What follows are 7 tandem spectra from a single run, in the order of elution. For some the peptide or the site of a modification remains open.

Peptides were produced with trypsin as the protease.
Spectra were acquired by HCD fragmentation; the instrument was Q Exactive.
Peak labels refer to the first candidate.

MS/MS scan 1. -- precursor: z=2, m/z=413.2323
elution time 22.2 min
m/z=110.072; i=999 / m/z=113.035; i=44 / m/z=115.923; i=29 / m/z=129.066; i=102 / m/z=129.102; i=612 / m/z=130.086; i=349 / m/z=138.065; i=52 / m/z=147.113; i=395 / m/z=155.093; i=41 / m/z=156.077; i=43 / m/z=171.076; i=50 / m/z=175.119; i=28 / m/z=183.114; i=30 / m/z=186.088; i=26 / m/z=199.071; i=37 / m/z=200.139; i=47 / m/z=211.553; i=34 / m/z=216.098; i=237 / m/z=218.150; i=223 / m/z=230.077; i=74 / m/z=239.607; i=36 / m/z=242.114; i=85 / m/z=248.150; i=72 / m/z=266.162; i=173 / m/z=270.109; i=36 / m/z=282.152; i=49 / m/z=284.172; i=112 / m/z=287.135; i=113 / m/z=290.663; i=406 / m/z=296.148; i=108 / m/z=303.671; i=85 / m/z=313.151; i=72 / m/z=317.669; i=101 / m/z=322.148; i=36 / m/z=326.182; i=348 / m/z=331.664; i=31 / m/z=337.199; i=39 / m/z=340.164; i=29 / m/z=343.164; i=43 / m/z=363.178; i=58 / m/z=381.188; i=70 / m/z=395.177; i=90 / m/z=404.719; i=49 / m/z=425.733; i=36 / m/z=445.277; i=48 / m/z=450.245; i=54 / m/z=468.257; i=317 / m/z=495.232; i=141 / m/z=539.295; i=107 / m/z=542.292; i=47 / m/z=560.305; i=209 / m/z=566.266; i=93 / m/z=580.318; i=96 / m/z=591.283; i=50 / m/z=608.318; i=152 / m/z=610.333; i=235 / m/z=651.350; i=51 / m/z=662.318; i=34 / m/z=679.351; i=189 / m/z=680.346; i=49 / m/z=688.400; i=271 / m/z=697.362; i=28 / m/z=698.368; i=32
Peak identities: y1 +K (147.11), y2 +A (218.15), y4 +NI (445.28), y5 +D (560.31), y6 +K (688.40), b2 +HK (266.16), b3 +D (381.19), b4 +N (495.23), b5 +I (608.32), b6 +A (679.35), y1-H2O (129.10), y1-NH3 (130.09), y2-H2O (200.14), y5-H2O (542.29), b2-H2O (248.15), b3-H2O (363.18), b4-NH3(2+) (239.61), b5-NH3 (591.28), b5-NH3(2+) (296.15), b6-NH3(2+) (331.66), a5 (580.32), p-NH3(2+) (404.72), int(DN) (230.08), int(DNI) (343.16), immonium H (110.07)
Assignment: HKDNIAK
Confidence in the match: 95%
Alternative assignments: nothing close
PTMs: none
Bond coverage: 6 of 6
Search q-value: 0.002
Measured neutral mass: 824.450 Da

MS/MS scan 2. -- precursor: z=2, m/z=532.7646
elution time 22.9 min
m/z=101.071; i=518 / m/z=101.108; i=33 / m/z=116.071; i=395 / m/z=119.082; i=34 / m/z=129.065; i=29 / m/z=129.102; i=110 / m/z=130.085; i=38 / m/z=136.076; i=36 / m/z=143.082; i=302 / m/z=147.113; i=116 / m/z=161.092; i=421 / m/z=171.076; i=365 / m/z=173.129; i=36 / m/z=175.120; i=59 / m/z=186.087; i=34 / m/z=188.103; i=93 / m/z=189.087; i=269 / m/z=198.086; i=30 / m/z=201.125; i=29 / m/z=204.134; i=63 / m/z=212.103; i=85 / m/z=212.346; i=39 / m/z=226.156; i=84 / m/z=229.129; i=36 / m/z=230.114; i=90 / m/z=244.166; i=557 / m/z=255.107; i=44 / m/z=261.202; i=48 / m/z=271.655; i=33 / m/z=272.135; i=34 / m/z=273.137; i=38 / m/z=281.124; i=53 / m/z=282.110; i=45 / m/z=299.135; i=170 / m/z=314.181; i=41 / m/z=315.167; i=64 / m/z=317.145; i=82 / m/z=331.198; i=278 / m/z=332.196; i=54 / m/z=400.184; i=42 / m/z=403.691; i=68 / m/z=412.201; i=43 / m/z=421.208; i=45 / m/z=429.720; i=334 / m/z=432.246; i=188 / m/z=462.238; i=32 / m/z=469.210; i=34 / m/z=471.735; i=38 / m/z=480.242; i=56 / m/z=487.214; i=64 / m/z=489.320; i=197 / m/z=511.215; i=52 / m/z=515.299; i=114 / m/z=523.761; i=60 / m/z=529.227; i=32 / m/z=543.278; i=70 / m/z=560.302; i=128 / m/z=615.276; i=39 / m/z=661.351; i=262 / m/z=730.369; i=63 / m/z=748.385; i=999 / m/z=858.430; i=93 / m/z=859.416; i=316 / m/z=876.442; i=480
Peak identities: none made
Assignment: unassigned
Measured neutral mass: 1063.515 Da

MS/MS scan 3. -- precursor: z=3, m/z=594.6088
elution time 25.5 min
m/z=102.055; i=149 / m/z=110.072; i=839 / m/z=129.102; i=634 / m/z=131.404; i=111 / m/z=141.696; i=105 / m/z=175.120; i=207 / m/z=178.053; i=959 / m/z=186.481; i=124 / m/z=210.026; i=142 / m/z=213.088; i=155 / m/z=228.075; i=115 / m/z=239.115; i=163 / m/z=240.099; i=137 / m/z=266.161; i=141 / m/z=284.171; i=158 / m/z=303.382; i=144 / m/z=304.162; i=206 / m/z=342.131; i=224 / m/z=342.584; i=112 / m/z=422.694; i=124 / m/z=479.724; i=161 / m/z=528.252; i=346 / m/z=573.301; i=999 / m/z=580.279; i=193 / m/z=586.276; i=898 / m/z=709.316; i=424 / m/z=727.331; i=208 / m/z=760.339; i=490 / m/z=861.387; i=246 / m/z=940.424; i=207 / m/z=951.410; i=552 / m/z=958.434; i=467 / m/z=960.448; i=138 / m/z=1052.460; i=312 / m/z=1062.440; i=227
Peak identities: y2 +HK (284.17), y7 (760.34), y8 +T (861.39), y9 +P (958.43), y9(2+) (479.72), y10(2+) +P (528.25), b6 (727.33), y1-H2O (129.10), y2-H2O (266.16), y9-H2O (940.42), b2-H2O (240.10), b6-H2O (709.32), a1 (102.06), int(PDE) (342.13), immonium H (110.07)
Assignment: EQKPDEPPTGSSNMHK
Confidence in the match: 90%
Alternative assignments: nothing close
PTMs: none
Bond coverage: 5 of 15
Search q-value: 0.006
Measured neutral mass: 1780.805 Da

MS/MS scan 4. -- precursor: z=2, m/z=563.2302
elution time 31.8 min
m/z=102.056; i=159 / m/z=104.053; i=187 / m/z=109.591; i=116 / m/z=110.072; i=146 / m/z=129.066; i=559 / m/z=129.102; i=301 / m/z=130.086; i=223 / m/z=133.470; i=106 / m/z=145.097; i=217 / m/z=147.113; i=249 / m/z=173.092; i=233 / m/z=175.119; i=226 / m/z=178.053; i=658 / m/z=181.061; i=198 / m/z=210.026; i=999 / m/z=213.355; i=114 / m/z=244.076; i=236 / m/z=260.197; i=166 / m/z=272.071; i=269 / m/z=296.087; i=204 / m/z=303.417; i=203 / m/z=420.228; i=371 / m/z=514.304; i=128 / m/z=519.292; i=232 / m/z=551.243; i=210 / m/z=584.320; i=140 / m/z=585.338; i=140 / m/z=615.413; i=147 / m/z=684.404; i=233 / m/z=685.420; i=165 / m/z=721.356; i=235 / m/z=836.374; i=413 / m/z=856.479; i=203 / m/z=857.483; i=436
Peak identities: y1 +K (147.11), y2 +L (260.20), y3 +C(cam) (420.23), y4 +V (519.29), y6 +SD (721.36), y7 +D (836.37), y1-H2O (129.10), y1-NH3 (130.09), b2-H2O (272.07), a1 (102.06)
Assignment: EC(cam)DSDVC(cam)LK
Confidence in the match: 98%
Alternative assignments: nothing close
PTMs: carbamidomethylation on C2 and carbamidomethylation on C7
Bond coverage: 6 of 8
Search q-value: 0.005
Measured neutral mass: 1124.446 Da

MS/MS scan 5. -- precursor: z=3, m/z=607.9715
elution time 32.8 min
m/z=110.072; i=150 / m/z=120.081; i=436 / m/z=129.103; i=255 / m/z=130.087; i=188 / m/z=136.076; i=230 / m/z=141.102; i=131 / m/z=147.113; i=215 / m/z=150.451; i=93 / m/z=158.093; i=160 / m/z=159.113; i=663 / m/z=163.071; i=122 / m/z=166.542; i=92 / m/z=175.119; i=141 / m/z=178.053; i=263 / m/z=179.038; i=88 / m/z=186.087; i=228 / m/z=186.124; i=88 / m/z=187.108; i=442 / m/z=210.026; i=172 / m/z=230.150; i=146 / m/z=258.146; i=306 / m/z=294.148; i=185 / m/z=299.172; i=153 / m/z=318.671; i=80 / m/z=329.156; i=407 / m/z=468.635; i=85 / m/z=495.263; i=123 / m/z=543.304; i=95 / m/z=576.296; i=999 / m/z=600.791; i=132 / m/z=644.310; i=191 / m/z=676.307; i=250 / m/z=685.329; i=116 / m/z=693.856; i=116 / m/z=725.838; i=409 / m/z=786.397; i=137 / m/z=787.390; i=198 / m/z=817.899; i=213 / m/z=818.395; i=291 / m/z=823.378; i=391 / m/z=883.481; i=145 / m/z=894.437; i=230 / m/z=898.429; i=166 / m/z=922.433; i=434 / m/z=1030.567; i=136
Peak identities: none made
Assignment: none found
Measured neutral mass: 1820.893 Da

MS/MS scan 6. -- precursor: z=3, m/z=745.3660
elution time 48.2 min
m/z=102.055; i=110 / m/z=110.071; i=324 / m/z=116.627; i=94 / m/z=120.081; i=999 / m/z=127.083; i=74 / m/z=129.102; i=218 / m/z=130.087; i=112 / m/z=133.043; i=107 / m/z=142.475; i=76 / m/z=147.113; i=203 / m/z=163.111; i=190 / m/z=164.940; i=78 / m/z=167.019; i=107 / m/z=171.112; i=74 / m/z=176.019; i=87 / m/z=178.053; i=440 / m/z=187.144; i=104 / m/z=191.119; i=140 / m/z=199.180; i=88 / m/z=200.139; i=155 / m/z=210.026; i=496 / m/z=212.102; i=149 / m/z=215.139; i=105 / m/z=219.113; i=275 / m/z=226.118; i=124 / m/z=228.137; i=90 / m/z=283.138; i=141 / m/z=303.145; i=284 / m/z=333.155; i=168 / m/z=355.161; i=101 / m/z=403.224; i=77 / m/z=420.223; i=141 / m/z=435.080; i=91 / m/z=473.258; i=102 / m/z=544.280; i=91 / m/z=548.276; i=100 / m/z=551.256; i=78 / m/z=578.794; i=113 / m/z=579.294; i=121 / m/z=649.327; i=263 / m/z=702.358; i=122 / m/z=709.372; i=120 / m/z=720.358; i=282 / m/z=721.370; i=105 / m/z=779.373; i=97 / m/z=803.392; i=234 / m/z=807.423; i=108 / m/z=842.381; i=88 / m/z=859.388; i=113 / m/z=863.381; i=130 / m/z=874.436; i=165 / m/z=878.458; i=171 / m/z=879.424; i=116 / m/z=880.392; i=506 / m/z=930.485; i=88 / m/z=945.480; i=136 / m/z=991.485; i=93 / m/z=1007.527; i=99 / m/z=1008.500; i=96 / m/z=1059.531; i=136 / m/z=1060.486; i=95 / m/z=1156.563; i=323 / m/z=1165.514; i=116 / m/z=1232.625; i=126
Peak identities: none made
Assignment: no reliable match
Measured neutral mass: 2233.076 Da

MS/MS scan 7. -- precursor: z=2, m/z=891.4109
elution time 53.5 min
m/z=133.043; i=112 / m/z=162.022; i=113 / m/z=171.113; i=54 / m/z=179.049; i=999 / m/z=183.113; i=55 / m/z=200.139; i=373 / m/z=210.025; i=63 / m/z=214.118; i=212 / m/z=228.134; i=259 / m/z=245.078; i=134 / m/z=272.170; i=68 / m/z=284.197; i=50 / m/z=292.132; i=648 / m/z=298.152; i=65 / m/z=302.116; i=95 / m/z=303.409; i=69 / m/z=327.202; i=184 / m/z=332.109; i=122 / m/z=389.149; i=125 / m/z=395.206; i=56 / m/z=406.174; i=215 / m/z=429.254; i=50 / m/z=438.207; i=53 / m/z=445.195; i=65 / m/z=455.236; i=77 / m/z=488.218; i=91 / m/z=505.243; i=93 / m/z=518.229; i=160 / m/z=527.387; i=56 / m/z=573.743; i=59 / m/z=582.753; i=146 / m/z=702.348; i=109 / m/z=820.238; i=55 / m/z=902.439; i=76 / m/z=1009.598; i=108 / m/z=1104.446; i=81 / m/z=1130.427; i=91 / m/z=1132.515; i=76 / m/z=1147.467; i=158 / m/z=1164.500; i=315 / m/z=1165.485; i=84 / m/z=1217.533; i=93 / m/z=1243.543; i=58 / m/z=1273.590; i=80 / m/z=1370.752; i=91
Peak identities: none made
Assignment: none found
Measured neutral mass: 1780.807 Da